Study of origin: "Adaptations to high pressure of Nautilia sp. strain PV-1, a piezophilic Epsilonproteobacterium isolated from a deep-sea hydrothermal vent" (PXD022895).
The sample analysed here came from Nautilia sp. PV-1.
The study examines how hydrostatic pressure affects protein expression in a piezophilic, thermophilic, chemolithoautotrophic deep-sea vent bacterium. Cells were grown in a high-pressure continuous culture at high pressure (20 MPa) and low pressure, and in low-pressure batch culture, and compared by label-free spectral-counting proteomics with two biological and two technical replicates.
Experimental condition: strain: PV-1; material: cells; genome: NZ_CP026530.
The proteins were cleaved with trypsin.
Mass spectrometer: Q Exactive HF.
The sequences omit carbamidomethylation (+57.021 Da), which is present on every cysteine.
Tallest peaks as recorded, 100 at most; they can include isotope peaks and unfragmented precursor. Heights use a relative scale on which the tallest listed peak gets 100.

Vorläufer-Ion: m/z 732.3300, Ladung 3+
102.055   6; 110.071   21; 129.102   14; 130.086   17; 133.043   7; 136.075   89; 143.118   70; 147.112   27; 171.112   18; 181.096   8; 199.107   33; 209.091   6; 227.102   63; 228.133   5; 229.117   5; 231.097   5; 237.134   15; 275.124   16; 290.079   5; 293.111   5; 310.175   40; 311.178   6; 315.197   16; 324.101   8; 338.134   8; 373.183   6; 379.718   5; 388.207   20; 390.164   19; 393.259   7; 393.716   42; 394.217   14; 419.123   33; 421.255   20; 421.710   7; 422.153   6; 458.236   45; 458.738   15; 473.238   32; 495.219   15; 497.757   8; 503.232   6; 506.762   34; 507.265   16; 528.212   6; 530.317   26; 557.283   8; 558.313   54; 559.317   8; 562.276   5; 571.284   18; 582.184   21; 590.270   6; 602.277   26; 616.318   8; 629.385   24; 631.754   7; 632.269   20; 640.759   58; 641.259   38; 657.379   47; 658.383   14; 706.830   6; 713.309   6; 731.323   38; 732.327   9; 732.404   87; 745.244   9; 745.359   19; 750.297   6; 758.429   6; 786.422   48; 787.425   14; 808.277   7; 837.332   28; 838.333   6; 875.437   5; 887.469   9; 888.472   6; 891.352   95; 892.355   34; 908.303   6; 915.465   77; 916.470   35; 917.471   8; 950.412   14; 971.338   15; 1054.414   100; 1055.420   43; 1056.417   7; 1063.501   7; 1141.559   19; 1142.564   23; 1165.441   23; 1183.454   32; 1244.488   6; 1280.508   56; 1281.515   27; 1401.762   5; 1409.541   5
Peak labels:
- 102.055: E immonium
- 110.071: H immonium
- 129.102: y1-H2O
- 130.086: y1-NH3
- 133.043: C(cam) immonium
- 136.075: Y immonium
- 143.118: a2
- 147.112: y1
- 171.112: b2
- 199.107: internal EP-CO
- 209.091: internal EP-H2O
- 227.102: internal EP
- 229.117: internal VE
- 237.134: internal HV
- 275.124: internal HH
- 290.079: internal CE
- 293.111: internal EY
- 310.175: y2
- 311.178: y2 isotope
- 324.101: internal YC
- 388.207: internal LHH
- 390.164: internal PEY
- 393.259: a4
- 393.716: b7^2
- 394.217: b7^2 isotope
- 419.123: internal CEE
- 421.255: b4
- 422.153: internal EEY
- 458.236: b8^2
- 458.738: b8^2 isotope
- 473.238: y3
- 495.219: internal HVEE
- 497.757: b9-H2O^2
- 503.232: internal HHVE
- 506.762: b9^2
- 507.265: b9^2 isotope
- 530.317: a5
- 558.313: b5
- 559.317: b5 isotope
- 562.276: b10-H2O^2
- 571.284: b10^2
- 582.184: internal EYCE
- 602.277: y4
- 629.385: a6
- 631.754: y9-H2O^2
- 640.759: y9^2
- 641.259: y9^2 isotope
- 657.379: b6
- 658.383: b6 isotope
- 713.309: y5-H2O
- 732.327: prec^3
- 758.429: a7
- 786.422: b7
- 787.425: b7 isotope
- 808.277: internal PEYCEE
- 887.469: a8
- 888.472: a8 isotope
- 891.352: y6
- 892.355: y6 isotope
- 915.465: b8
- 916.470: b8 isotope
- 917.471: b8 2nd isotope
- 1054.414: y7
- 1055.420: y7 isotope
- 1056.417: y7 2nd isotope
- 1141.559: b10
- 1142.564: b10 isotope
- 1165.441: y8-H2O
- 1183.454: y8
- 1280.508: y9
- 1281.515: y9 isotope
- 1409.541: y10
Candidate sequences: {"GILHHVEEPEYCEEYYK": 0.99}
Modifications: only the fixed ones; Calculated mass: 2193.9677 Da; Mass error: +0.2 ppm; Protein match: OorB subunit of 2-oxoglutarate:acceptor oxidoreductase (NAMH_1227, B9L5I2); Position in protein: 252-268